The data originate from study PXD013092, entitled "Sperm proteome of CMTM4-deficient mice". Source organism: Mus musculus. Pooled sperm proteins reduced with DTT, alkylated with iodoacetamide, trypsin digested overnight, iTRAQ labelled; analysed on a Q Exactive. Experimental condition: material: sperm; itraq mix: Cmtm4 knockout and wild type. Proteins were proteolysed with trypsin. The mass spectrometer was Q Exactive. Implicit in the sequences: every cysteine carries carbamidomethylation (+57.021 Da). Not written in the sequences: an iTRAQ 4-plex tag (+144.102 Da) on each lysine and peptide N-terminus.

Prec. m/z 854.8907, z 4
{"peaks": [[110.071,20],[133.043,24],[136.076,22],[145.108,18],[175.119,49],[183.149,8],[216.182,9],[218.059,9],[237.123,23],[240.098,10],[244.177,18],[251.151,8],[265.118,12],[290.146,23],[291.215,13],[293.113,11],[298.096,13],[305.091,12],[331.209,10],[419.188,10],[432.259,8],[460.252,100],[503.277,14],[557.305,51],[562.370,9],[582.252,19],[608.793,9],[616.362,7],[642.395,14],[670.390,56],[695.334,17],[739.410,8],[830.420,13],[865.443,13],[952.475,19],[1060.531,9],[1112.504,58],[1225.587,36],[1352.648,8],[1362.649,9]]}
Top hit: VSEPICGSNQVTYEGECHLCSGILYEDR [very high]
Calculated mass: 3415.5241 Da | Error: +2.8 ppm | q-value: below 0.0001 | Protein match: Serine protease inhibitor Kazal-type 8 (Spink8, Q09TK9) | Protein's organism: Mus musculus
Peaks accounted for: 110.07 is imm H, 133.04 is imm C(cam), 136.08 is imm Y, 145.11 is cleaved tag, 175.12 is y1, 216.18 is a1, 218.06 is int(CG), 237.12 is int(TY-CO), 244.18 is b1, 251.15 is int(HL), 265.12 is int(TY), 290.15 is y2, 293.11 is int(YE), 298.10 is int(CH), 305.09 is int(CGS), 331.21 is b2, 419.19 is y3, 432.26 is a3, 460.25 is b3, 557.31 is b4, 582.25 is y4, 642.40 is a5, 670.39 is b5, 695.33 is y5, 830.42 is b6, 865.44 is y7, 952.48 is y8, 1112.50 is y9, 1225.59 is y10, 1362.65 is y11